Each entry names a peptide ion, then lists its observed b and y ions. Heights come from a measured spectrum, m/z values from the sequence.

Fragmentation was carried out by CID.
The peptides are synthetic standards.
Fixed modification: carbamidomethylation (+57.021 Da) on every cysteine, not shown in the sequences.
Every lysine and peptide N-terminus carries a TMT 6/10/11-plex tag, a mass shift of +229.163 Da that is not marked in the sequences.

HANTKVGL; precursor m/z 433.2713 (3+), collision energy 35
BEGIN PEAKS
132.102 : 58 = y1
189.123 : 58 = y2
219.637 : 19 = b2++
276.658 : 135 = b3++
288.192 : 135 = y3
323.228 : 58 = y4++
327.182 : 77 = b4++
367.229 : 385 = b1
373.752 : 154 = y5++
438.266 : 38 = b2
466.292 : 77 = y7++
505.811 : 1000 = b5++
552.309 : 77 = b3
555.345 : 212 = b6++
583.856 : 385 = b7++
645.450 : 38 = y4
746.497 : 38 = y5
END PEAKS

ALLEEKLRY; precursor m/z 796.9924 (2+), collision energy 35
BEGIN PEAKS
301.207 : 160 = b1
338.182 : 10 = y2
404.766 : 10 = y4++
414.291 : 170 = b2
451.266 : 30 = y3
469.287 : 40 = y5++
527.375 : 140 = b3
533.808 : 20 = y6++
571.863 : 90 = b6++
590.350 : 20 = y7++
628.405 : 140 = b7++
646.892 : 30 = y8++
656.418 : 270 = b4
706.456 : 1000 = b8++
785.461 : 130 = b5
808.524 : 200 = y4
937.567 : 260 = y5
1066.609 : 170 = y6
1142.719 : 50 = b6
1179.693 : 190 = y7
1255.803 : 50 = b7
1292.778 : 170 = y8
END PEAKS

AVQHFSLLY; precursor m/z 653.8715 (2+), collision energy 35
BEGIN PEAKS
295.165 : 24 = y2
333.200 : 85 = b4++
400.276 : 24 = b2
406.734 : 207 = b5++
450.250 : 329 = b6++
506.793 : 866 = b7++
528.334 : 61 = b3
563.335 : 1000 = b8++
642.350 : 12 = y5
665.393 : 85 = b4
779.409 : 12 = y6
812.462 : 85 = b5
899.494 : 37 = b6
1012.578 : 24 = b7
END PEAKS

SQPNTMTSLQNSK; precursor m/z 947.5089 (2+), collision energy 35
BEGIN PEAKS
317.202 : 125 = b1
376.276 : 469 = y1
445.261 : 438 = b2
463.308 : 125 = y2
503.790 : 62 = y7++
577.351 : 344 = y3
619.834 : 62 = y9++
656.357 : 156 = b4
676.856 : 94 = y10++
705.409 : 406 = y4
725.382 : 31 = y11++
757.404 : 94 = b5
789.411 : 125 = y12++
818.493 : 125 = y5
888.445 : 281 = b6
905.525 : 469 = y6
989.492 : 438 = b7
1006.573 : 375 = y7
1076.524 : 375 = b8
1137.614 : 312 = y8
1189.608 : 125 = b9
1238.661 : 156 = y9
1317.667 : 188 = b10
1352.704 : 31 = y10
1431.710 : 250 = b11
1449.757 : 1000 = y11
1518.742 : 188 = b12
END PEAKS

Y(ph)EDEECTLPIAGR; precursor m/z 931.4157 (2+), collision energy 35
BEGIN PEAKS
303.178 : 50 = y3
313.703 : 30 = y6++
416.262 : 30 = y4
444.242 : 20 = y8++
473.200 : 160 = b1
508.763 : 20 = y9++
513.314 : 840 = y5
573.285 : 50 = y10++
602.242 : 120 = b2
626.398 : 150 = y6
630.798 : 30 = y11++
695.319 : 20 = y12++
717.269 : 1000 = b3
727.446 : 140 = y7
846.312 : 330 = b4
887.477 : 560 = y8
975.355 : 420 = b5
1016.519 : 180 = y9
1135.385 : 60 = b6
1145.562 : 780 = y10
1236.433 : 40 = b7
1260.589 : 140 = y11
1349.517 : 140 = b8
1389.631 : 130 = y12
1559.654 : 90 = b10
1630.691 : 40 = b11
1687.712 : 80 = b12
END PEAKS

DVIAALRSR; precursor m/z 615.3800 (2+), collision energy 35
BEGIN PEAKS
175.119 : 42 = y1
262.151 : 70 = y2
301.690 : 14 = y5++
337.209 : 14 = y6++
345.197 : 578 = b1
393.751 : 14 = y7++
418.252 : 42 = y3
443.285 : 1000 = y8++
444.266 : 239 = b2
484.808 : 169 = b7++
528.324 : 366 = b8++
531.336 : 42 = y4
557.350 : 239 = b3
602.373 : 70 = y5
628.387 : 141 = b4
673.410 : 197 = y6
699.424 : 169 = b5
786.494 : 127 = y7
812.508 : 113 = b6
885.563 : 465 = y8
968.609 : 99 = b7
1055.641 : 197 = b8
END PEAKS

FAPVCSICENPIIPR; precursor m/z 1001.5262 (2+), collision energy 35
BEGIN PEAKS
377.239 : 375 = b1
385.256 : 50 = y3
448.276 : 600 = b2
545.328 : 50 = b3
595.393 : 250 = y5
644.397 : 150 = b4
679.831 : 50 = y11++
709.436 : 400 = y6
804.428 : 175 = b5
813.411 : 75 = y14++
838.478 : 75 = y7
891.460 : 275 = b6
1004.544 : 100 = b7
1111.593 : 100 = y9
1164.574 : 150 = b8
1198.625 : 225 = y10
1293.617 : 250 = b9
1358.656 : 250 = y11
1407.660 : 250 = b10
1457.724 : 50 = y12
1504.713 : 25 = b11
1554.777 : 1000 = y13
1617.797 : 100 = b12
1625.814 : 350 = y14
1730.881 : 175 = b13
END PEAKS

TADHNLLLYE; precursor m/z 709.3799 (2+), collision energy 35
BEGIN PEAKS
311.124 : 60 = y2
384.696 : 180 = b5++
424.208 : 20 = y3
441.238 : 510 = b6++
497.780 : 950 = b7++
517.282 : 30 = b3
537.292 : 20 = y4
554.322 : 1000 = b8++
635.853 : 270 = b9++
654.341 : 30 = b4
768.384 : 20 = b5
881.468 : 80 = b6
901.478 : 10 = y7
994.552 : 130 = b7
1107.636 : 80 = b8
END PEAKS

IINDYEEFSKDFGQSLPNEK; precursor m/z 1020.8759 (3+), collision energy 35
BEGIN PEAKS
343.254 : 90 = b1
358.711 : 10 = y4++
376.276 : 150 = y1
415.253 : 10 = y5++
456.338 : 80 = b2
505.318 : 50 = y2
570.381 : 60 = b3
619.361 : 40 = y3
685.408 : 410 = b4
716.414 : 790 = y4
829.498 : 140 = y5
848.472 : 70 = b5
849.461 : 140 = b10++
860.985 : 70 = y11++
904.501 : 100 = y12++
906.975 : 1000 = b11++
916.530 : 190 = y6
977.514 : 290 = b6
980.509 : 220 = b12++
1009.020 : 70 = b13++
1042.557 : 60 = y14++
1044.589 : 30 = y7
1073.049 : 330 = b14++
1101.610 : 160 = y8
1106.557 : 170 = b7
1116.565 : 310 = b15++
1173.107 : 330 = b16++
1188.610 : 470 = y16++
1221.633 : 20 = b17++
1246.123 : 60 = y17++
1248.679 : 300 = y9
1253.625 : 60 = b8
1278.655 : 60 = b18++
1303.145 : 160 = y18++
1340.657 : 30 = b9
1343.176 : 60 = b19++
1359.687 : 250 = y19++
1363.706 : 70 = y10
1697.915 : 10 = b10
1812.942 : 20 = b11
END PEAKS

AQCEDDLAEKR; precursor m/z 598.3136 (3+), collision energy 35
BEGIN PEAKS
175.119 : 20 = y1
266.692 : 300 = y2++
301.207 : 30 = b1
366.732 : 10 = y4++
423.274 : 1000 = y5++
429.266 : 50 = b2
480.787 : 460 = y6++
532.377 : 20 = y2
538.301 : 110 = y7++
661.419 : 10 = y3
682.838 : 30 = y9++
718.339 : 60 = b4
746.867 : 40 = y10++
809.911 : 150 = b10++
833.366 : 330 = b5
845.541 : 20 = y5
948.393 : 450 = b6
1061.477 : 20 = b7
1132.514 : 20 = b8
1261.557 : 80 = b9
END PEAKS

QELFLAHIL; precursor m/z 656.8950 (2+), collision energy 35
BEGIN PEAKS
382.245 : 30 = y3
453.282 : 10 = y4
487.271 : 10 = b2
534.806 : 1000 = b7++
591.348 : 640 = b8++
600.355 : 40 = b3
747.424 : 40 = b4
860.508 : 70 = b5
931.545 : 310 = b6
1068.604 : 20 = b7
END PEAKS

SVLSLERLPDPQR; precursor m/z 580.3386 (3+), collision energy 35
BEGIN PEAKS
400.230 : 370 = y3
441.251 : 10 = y7++
507.811 : 10 = b7++
564.353 : 10 = b8++
670.393 : 1000 = b10++
782.948 : 10 = b12++
END PEAKS

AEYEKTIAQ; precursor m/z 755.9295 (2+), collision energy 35
BEGIN PEAKS
301.207 : 60 = b1
430.250 : 120 = b2
459.777 : 10 = y6++
540.310 : 170 = b5++
541.308 : 30 = y7++
590.834 : 370 = b6++
593.313 : 10 = b3
605.829 : 20 = y8++
647.376 : 950 = b7++
682.895 : 1000 = b8++
722.356 : 140 = b4
789.503 : 160 = y5
918.546 : 20 = y6
1079.614 : 20 = b5
1081.609 : 100 = y7
1180.661 : 20 = b6
1210.652 : 60 = y8
1364.783 : 20 = b8
END PEAKS

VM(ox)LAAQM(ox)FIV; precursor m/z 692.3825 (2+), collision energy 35
BEGIN PEAKS
589.358 : 182 = b3
653.333 : 273 = y5
660.395 : 1000 = b4
724.370 : 91 = y6
731.432 : 182 = b5
859.491 : 182 = b6
1006.526 : 182 = b7
1153.595 : 273 = b8
END PEAKS